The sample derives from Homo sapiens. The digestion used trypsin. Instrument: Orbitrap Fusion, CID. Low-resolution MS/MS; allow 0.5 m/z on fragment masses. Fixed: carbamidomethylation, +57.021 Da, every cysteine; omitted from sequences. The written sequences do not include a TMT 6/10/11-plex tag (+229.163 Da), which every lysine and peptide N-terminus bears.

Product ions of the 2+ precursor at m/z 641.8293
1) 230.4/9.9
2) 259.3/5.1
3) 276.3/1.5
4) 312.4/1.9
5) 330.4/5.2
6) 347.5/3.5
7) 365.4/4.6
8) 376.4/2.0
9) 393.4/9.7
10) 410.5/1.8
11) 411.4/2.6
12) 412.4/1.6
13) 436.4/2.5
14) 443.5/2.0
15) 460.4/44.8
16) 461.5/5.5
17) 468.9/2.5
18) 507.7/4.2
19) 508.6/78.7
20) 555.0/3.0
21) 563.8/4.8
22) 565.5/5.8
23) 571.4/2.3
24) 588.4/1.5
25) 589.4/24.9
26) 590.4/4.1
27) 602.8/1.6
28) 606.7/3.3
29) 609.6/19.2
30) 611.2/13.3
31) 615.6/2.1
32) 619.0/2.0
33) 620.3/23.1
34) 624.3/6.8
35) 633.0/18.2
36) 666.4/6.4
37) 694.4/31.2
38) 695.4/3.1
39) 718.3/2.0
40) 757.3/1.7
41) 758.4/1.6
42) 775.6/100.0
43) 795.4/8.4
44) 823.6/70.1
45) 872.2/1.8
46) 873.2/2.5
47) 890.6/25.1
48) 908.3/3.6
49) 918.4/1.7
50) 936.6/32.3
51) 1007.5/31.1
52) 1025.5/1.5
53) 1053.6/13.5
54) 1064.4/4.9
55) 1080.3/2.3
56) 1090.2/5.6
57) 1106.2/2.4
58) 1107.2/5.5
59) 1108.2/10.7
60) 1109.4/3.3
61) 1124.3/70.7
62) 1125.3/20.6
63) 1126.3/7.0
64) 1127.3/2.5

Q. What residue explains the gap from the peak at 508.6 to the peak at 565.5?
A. Difference 56.9, in line with glycine (G) (residue mass 57.0).

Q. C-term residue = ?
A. Arginine (R).

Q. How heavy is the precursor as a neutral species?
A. First m/z − 1.00728, then × 2: 1281.644 Da.

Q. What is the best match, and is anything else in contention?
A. YDGEEIATR - 0.99

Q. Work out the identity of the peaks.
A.
- 775.6: y7
- 508.6: b2
- 823.6: b5
- 460.4: y4
- 936.6: b6
- 694.4: b4
- 1007.5: b7
- 890.6: y8
- 589.4: y5
- 633.0: prec-18^2
- 393.4: b1
- 795.4: a5
- 666.4: a4
- 565.5: b3
- 461.5: y4 M+1
- 330.4: y3-17
- 259.3: y2-17
- 365.4: a1
- 590.4: y5 M+1
- 347.5: y3
- 695.4: b4 M+1
- 571.4: y5-18
- 443.5: y4-17
- 276.3: y2

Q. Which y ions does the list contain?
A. y2, y3, y4, y5, y7 and y8.